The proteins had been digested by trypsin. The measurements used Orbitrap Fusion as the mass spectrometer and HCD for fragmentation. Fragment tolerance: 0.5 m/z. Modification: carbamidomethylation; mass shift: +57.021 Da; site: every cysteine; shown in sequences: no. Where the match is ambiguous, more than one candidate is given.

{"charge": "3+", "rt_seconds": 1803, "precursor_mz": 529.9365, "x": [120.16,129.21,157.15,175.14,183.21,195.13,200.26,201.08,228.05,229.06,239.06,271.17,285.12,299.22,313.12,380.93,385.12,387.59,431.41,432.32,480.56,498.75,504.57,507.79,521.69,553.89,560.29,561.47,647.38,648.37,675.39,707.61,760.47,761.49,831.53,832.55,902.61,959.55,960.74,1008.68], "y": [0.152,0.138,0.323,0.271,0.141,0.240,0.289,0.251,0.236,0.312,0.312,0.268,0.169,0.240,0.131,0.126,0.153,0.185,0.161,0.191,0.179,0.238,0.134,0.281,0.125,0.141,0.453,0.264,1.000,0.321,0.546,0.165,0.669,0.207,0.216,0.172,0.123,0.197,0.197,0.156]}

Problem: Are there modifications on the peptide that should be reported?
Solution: No modifications to list.

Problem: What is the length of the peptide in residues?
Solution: Residue count: 14.

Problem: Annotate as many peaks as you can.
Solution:
- y1+, 175.14
- y4+, 431.41
- y5+, 560.29
- y9+, 1008.68
- y9++, 504.57
- y12++, 675.39
- b2+, 239.06
- y1-H2O+, 157.15
- y2-H2O+, 285.12
- b8-H2O++, 432.32
- b13++ or y6+, 707.61
- F immonium, 120.16

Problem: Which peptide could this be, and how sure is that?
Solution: THPMIAETFEGAKR
Estimated probability: 99%

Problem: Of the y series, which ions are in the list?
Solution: y1, y4, y5, y9 and y12.

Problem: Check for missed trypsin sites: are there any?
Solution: 1, on the C-terminal side of K13.

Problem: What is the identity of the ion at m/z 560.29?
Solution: m/z 560.29: y5+, the last 5 residues (EGAKR), charge 1+.